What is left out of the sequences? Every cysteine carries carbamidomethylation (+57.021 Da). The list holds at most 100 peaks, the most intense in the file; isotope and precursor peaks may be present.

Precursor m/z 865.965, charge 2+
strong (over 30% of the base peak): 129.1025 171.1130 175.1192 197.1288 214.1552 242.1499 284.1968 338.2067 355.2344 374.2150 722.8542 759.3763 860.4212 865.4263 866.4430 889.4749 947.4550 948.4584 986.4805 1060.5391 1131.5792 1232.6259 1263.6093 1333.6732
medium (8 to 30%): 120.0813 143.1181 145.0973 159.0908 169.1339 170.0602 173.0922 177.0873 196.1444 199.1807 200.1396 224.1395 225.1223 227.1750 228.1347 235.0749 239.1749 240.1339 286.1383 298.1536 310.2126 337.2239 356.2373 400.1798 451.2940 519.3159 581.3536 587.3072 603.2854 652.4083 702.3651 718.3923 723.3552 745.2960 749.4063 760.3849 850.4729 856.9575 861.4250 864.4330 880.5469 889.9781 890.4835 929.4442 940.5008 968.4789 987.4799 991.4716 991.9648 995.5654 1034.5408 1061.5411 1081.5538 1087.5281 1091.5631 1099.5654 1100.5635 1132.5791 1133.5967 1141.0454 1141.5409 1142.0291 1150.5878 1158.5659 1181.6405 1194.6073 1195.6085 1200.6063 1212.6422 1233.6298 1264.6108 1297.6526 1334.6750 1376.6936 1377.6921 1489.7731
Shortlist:
  QLILGDNLDTEKITAS [fairly confident, 90%]
Monoisotopic mass: 1729.9098 Da
Matched intensity: 31%
Bond coverage: 7 of 15
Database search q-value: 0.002
Taxon: Frankia alni
Order not fixed by the main ion series: Q1-L2, G5-D6, N7-D9, T10-E11, K12-T14, A15-S16
Assignments: 177.0873 = y(2)+ | 214.1552 = a(2)+ | 224.1395 = b(2)-H2O+ | 225.1223 = b(2)-NH3+ | 242.1499 = b(2)+ | 284.1968 = internal ILG | 286.1383 = internal LGD | 337.2239 = b(3)-H2O+ | 338.2067 = b(3)-NH3+ | 355.2344 = b(3)+ | 356.2373 = b(3)+ isotope | 451.2940 = b(4)-NH3+ | 519.3159 = y(5)+ | 718.3923 = b(13)-H2O++ | 749.4063 = y(7)+ | 850.4729 = b(8)-NH3+ | 856.9575 = prec-H2O++ | 1091.5631 = y(10)+ | 1194.6073 = b(11)-H2O+ | 1195.6085 = b(11)-H2O+ isotope | 1263.6093 = y(12)+ | 1264.6108 = y(12)+ isotope | 1376.6936 = y(13)+ | 1377.6921 = y(13)+ isotope | 1489.7731 = y(14)+

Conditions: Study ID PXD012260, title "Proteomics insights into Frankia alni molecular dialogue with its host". Source organism: Frankia alni ACN14a. The sample: strain: ACN14a. The peptides result from digestion with trypsin. Spectrometer: Q Exactive.